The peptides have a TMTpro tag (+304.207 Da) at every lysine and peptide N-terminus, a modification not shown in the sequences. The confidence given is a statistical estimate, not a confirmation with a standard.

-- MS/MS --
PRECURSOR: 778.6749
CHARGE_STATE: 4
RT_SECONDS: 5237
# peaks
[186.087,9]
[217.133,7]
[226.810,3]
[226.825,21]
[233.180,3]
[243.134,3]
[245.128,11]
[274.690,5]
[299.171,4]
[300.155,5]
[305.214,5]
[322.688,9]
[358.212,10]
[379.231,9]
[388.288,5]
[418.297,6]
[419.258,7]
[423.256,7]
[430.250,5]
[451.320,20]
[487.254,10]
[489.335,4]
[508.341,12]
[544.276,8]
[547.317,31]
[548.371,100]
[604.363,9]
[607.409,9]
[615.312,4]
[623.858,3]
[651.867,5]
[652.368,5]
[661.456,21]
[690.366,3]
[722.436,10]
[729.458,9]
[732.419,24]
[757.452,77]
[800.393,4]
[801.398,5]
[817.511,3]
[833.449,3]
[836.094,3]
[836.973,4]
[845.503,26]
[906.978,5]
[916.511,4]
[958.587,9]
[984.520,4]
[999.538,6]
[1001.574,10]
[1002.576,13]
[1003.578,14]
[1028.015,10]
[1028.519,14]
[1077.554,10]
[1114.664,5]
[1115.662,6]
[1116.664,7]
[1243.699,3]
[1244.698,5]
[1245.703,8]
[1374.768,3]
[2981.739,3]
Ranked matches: not identified

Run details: The protein sample was treated with trypsin for digestion. Mass spectrometer used: Orbitrap Fusion Lumos.